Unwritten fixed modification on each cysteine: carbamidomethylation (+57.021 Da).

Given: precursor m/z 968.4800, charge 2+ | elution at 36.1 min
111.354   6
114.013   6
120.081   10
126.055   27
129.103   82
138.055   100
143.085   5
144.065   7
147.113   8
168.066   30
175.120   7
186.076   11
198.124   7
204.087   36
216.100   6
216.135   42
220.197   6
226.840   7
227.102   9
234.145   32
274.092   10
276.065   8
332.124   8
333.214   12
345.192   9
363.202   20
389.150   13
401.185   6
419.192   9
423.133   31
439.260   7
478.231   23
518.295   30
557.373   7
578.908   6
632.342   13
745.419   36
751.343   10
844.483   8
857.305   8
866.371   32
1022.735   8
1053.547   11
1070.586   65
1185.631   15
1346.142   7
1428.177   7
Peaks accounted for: 129.103 is y1-H2O, 1070.586 is y10, 216.135 is b2, 745.419 is y7, 234.145 is y2, 866.371 is b7, 423.133 is int. FDC, 518.295 is y5, 478.231 is b4, 363.202 is b3, 389.150 is int. DCL, 632.342 is y6, 333.214 is y3, 1053.547 is y10-NH3, 751.343 is b6, 120.081 is imm F, 345.192 is b3-H2O, 227.102 is int. PE, 844.483 is y8, 147.113 is y1, 276.065 is int. DC, 198.124 is b2-H2O
Call: SKFDCLDPEVLNGQVSK
Certainty: 0.99
Modified residues: only the fixed ones | Mass error: +2.4 ppm | Intensity explained: 59% | From protein: Dynein axonemal heavy chain 6 (DNAH6, Q9C0G6) | Taxon: Homo sapiens

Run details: The sample was prepared from Homo sapiens. Sample details: material: ejaculated spermatozoa. The digest was prepared with trypsin. Fragmentation was done with HCD.